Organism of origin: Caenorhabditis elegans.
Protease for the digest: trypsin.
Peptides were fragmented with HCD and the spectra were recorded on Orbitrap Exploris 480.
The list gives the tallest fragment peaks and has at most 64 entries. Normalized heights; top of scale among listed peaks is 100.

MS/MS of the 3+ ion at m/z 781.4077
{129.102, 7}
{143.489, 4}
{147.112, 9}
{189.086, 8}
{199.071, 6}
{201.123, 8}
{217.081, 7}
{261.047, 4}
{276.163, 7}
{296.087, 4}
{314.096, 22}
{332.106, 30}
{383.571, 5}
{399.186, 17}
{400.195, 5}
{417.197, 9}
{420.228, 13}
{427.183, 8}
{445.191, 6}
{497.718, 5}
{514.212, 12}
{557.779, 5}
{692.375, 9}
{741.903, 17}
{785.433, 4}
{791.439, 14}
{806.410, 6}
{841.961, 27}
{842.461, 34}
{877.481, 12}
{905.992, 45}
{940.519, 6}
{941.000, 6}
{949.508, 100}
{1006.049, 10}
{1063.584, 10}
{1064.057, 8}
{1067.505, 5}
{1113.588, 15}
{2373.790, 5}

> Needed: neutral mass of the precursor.
In daltons, 2341.201, from (m/z − 1.00728) × 3.

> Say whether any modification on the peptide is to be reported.
Yes. To report: carbamidomethylation on C20.

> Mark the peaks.
  949.508 y18++
  905.992 y17++
  842.461 y15++ iso1
  332.106 b3
  841.961 y15++
  314.096 b3-H2O
  741.903 y13++
  1113.588 y10
  791.439 y14++
  420.228 y3
  877.481 y16++
  514.212 b5-H2O
  1006.049 y19++
  417.197 a4
  692.375 y12++
  147.112 y1
  201.123 int(IS)
  189.086 a2
  427.183 b4-H2O
  217.081 b2
  129.102 y1-H2O
  806.410 y7
  199.071 b2-H2O
  445.191 b4
  941.000 y18-NH3++

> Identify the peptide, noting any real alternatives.
ESDISGATVVNRPPIASLDC[Carbamidomethyl]LK (prob. 0.99)